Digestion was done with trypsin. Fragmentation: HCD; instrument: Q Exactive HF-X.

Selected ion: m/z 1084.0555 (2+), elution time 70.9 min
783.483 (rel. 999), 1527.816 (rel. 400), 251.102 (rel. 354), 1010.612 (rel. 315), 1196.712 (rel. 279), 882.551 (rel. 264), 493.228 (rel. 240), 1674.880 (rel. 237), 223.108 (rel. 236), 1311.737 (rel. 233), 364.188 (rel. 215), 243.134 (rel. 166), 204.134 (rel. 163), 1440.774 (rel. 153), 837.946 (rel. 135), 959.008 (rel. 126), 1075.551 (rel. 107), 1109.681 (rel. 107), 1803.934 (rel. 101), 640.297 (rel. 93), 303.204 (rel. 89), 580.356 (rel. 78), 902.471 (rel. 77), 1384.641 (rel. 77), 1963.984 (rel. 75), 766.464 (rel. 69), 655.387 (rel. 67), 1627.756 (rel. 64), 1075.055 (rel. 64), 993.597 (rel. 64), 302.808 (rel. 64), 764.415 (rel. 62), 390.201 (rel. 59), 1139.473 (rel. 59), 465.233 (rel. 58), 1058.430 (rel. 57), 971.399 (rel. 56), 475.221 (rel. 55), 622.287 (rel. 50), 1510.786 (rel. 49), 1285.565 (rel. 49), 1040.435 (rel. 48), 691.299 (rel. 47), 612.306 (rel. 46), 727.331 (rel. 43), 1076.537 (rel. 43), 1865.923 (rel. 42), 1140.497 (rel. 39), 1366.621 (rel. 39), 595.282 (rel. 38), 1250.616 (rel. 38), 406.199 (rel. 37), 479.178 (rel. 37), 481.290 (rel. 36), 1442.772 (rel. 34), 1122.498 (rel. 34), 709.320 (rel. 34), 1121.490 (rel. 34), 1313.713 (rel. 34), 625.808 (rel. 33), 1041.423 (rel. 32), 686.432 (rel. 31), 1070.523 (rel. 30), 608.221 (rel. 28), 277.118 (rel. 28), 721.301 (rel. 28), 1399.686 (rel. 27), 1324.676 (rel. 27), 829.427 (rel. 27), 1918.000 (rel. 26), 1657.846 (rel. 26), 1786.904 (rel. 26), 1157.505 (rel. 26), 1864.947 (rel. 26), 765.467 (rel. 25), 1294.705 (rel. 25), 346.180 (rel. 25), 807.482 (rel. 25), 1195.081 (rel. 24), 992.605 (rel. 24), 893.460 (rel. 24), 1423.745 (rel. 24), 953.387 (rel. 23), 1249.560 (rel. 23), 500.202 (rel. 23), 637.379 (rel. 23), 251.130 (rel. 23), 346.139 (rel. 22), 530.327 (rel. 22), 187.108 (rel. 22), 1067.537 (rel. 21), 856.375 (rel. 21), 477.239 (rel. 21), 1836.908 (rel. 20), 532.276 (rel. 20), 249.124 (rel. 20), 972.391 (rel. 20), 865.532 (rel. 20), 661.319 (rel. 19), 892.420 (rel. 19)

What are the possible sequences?
SYLEFSEDSVQVPRNLVGK
ID confidence: confident, 99%

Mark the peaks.
187.108 y_2-NH3 | 204.134 y_2 | 223.108 a_2 | 243.134 internal LE | 249.124 internal EF-CO | 251.102 b_2 | 277.118 internal EF | 303.204 y_3 | 346.180 b_3-H2O | 364.188 b_3 | 390.201 internal LEF | 406.199 internal YLE | 465.233 a_4 | 475.221 b_4-H2O | 477.239 internal LEFS | 479.178 internal FSED | 481.290 internal QVPR | 493.228 b_4 | 530.327 y_5 | 580.356 internal PRNLV | 612.306 a_5 | 622.287 b_5-H2O | 637.379 internal PRNLVG | 640.297 b_5 | 686.432 y_6 | 709.320 b_6-H2O | 727.331 b_6 | 764.415 y_14^2 | 766.464 y_7-NH3 | 783.483 y_7 | 829.427 y_15-NH3^2 | 837.946 y_15^2 | 856.375 b_7 | 865.532 y_8-NH3 | 882.551 y_8 | 893.460 y_16-H2O^2 | 902.471 y_16^2 | 953.387 b_8-H2O | 959.008 y_17^2 | 971.399 b_8 | 993.597 y_9-NH3 | 1010.612 y_9 | 1040.435 b_9-H2O | 1058.430 b_9 | 1075.055 p-H2O^2 | 1075.551 p-NH3^2 | 1109.681 y_10 | 1157.505 b_10 | 1196.712 y_11 | 1285.565 b_11 | 1294.705 y_12-NH3 | 1311.737 y_12 | 1366.621 b_12-H2O | 1384.641 b_12 | 1423.745 y_13-NH3 | 1440.774 y_13 | 1510.786 y_14-NH3 | 1527.816 y_14 | 1657.846 y_15-NH3 | 1674.880 y_15 | 1786.904 y_16-NH3 | 1803.934 y_16 | 1963.984 b_17

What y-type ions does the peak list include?
y2, y3, y5, y6, y7, y8, y9, y10, y11, y12, y13, y14, y15, y16 and y17.

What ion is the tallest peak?
The ion y_7 accounts for m/z 783.483: the last 7 residues (PRNLVGK), charge 1+.

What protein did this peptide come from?
FMR1 autosomal homolog 2 (Fxr2, A0A991EKZ2), residues 362 to 380.